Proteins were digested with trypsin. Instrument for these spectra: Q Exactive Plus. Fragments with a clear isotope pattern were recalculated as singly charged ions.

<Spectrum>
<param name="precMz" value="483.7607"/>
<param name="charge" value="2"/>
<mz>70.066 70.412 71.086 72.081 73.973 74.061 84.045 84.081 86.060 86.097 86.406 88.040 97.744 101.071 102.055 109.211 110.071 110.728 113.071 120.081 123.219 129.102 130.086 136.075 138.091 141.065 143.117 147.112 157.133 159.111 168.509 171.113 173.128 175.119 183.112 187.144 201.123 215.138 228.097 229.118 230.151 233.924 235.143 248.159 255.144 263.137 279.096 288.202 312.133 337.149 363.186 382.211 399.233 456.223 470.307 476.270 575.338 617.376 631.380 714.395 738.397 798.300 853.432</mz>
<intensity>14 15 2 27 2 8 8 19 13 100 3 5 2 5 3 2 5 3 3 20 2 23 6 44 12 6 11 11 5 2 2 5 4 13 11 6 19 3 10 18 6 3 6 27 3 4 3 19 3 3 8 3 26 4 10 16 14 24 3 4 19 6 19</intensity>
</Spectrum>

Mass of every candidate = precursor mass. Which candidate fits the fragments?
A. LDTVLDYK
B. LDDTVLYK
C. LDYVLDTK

LDYVLDTK, option C. Matching the b and y ions to the spectrum gives 4 for A, 4 for B and 8 for C.

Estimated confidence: 99%
What each peak is:
147.112,y1 +K
248.159,y2 +T
363.186,y3 +D
476.270,y4 +L
575.338,y5 +V
738.397,y6 +Y
853.432,y7 +D
229.118,b2 +LD
129.102,y1-H2O
130.086,y1-NH3
230.151,y2-H2O
201.123,a2
235.143,int(YV-CO)
263.137,int(YV)
279.096,int(DY)
72.081,imm. V
74.061,imm. T
84.081,imm. K-NH3
86.097,imm. L/I
88.040,imm. D
136.075,imm. Y